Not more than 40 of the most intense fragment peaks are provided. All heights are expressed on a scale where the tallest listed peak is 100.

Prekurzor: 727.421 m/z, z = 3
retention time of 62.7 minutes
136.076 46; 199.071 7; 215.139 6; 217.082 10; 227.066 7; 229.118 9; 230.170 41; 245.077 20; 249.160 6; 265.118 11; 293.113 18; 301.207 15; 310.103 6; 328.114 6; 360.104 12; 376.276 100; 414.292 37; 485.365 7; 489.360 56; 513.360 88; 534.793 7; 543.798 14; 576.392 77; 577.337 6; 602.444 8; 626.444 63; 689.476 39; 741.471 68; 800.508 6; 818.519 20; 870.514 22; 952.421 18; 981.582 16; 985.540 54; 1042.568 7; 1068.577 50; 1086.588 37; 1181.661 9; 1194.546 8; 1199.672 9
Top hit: (tmt)-ALVIDEDTLYELSLK(tmt)
Confidence: very strong
Mods: a TMT 6/10/11-plex tag on the N-terminus and a TMT 6/10/11-plex tag on K15
Theoretical neutral mass: 2179.2393 Da
Share of listed intensity explained: 92%
Bond coverage: 14 of 14
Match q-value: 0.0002
Precursor neutral mass: 2179.241 Da
Stretches of unproven order: none
Matched peaks: y1 = 376.276 | y2 = 489.360 | y3 = 576.392 | y4 = 689.476 | y5 = 818.519 | y6 = 981.582 | b1 = 301.207 | b2 = 414.292 | b3 = 513.360 | b4 = 626.444 | b5 = 741.471 | b6 = 870.514 | b7 = 985.540 | b8 = 1086.588 | b9 = 1199.672 | y5-H2O = 800.508 | b8-H2O = 1068.577 | b9-H2O = 1181.661 | a3 = 485.365 | internal DT-H2O = 199.071 | internal TL = 215.139 | internal DT = 217.082 | internal DE-H2O = 227.066 | internal ID = 229.118 | internal DE = 245.077 | internal YE-CO = 265.118 | internal YE = 293.113 | internal DED = 360.104 | imm(Y) = 136.076 | intact tag = 230.170

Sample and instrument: The sample was obtained from Rattus norvegicus. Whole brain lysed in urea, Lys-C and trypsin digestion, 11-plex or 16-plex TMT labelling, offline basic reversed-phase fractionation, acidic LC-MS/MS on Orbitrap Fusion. Recorded for this sample: material: whole brain. Digestion enzyme: trypsin. The mass spectrometer used was Orbitrap Fusion, with HCD as the fragmentation method.